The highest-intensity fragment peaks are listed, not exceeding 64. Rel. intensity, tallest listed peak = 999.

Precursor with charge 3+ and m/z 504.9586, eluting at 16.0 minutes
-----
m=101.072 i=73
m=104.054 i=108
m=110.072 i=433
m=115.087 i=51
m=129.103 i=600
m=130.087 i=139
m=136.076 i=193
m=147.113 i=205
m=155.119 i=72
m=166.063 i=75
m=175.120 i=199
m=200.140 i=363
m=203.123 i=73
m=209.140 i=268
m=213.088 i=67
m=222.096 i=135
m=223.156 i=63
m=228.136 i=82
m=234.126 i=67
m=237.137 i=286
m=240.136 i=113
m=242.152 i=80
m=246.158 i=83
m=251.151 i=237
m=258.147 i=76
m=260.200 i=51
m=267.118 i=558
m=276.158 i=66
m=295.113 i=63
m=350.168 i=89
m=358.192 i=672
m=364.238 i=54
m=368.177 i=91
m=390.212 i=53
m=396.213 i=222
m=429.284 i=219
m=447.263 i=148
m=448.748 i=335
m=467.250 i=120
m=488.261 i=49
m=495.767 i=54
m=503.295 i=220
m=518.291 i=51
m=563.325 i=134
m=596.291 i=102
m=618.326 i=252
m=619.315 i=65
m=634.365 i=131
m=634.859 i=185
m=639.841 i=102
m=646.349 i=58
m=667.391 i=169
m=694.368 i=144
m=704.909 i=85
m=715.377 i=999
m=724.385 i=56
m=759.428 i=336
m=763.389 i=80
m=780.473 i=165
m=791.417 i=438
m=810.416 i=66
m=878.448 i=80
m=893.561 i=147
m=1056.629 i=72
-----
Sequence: NLQTYLITHPGKK
Confidence: secure
Chemical formula: C69H113N19O19
Matched intensity: 38%
Cleavages seen: 7 of 12
Protein: 1,4-alpha-glucan branching enzyme GlgB (glgB, A0A8S0Y483)
Organism: Acididesulfobacillus acetoxydans
Order not fixed by the main ion series: N1-L2, Q3-T4, T8-H9, P10-K12
Ions assigned:
- 147.113: y1
- 429.284: y4
- 667.391: y6
- 780.473: y7
- 893.561: y8
- 1056.629: y9
- 228.136: b2
- 129.103: y1-H2O
- 130.087: y1-NH3
- 634.365: y11-H2O++
- 634.859: y11-NH3++
- 715.377: b6-H2O
- 200.140: a2
- 101.072: immonium Q
- 110.072: immonium H
- 136.076: immonium Y
Further peaks fit a co-eluting peptide: HVMVEKPMAMTLK/3 at m/z 505.60, with b2 237.137, y2 260.200, b3 368.177, y5 563.325, b5 596.291, y6 694.368, b6 724.385, y7 791.417

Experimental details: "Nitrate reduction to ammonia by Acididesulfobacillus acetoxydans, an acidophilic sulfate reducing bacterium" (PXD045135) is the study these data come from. organism=Acididesulfobacillus acetoxydans. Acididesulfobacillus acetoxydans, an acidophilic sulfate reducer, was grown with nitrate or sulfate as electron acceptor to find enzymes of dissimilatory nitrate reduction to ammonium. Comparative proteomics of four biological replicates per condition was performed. Proteolytic enzyme: trypsin. The instrument in this experiment was Orbitrap Exploris 480; ions were fragmented by HCD.